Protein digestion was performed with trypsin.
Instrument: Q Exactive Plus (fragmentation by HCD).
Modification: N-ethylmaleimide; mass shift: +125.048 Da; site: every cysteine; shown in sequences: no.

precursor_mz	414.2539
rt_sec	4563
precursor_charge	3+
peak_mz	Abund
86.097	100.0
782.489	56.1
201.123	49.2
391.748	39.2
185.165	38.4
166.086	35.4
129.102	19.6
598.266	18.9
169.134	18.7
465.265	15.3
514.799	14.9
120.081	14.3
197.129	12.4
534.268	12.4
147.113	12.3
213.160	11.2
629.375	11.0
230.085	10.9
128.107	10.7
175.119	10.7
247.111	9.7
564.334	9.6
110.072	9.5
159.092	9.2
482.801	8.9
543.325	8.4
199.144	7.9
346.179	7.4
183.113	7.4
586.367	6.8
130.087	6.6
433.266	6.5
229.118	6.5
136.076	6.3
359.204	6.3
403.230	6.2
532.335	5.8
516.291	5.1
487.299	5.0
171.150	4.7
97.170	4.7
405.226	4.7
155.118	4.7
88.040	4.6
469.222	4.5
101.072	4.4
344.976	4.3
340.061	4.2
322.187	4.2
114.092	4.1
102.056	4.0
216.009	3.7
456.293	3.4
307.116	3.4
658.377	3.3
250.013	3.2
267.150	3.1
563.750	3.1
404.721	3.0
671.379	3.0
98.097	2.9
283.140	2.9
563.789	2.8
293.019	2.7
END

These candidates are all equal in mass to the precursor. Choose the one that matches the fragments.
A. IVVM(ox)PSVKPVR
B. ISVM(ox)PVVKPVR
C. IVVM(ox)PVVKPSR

Answer: C (IVVM(ox)PVVKPSR).

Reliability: very high
Fragment assignments:
imm. L/I: 86.097
y7+: 782.489
y7++: 391.748
a2+: 185.165
internal-PV-CO: 169.134
y8++: 465.265
y9++: 514.799
internal-PV: 197.129
b2+: 213.160
y1+: 175.119
internal-VM(ox): 247.111
y10++: 564.334
y9-CH4SO++: 482.801
internal-VV: 199.144
internal-VVM(ox): 346.179
y5+: 586.367
b8-NH3++: 433.266
y3+: 359.204
y10-CH4SO++: 532.335
y4+: 487.299
internal-VV-CO: 171.150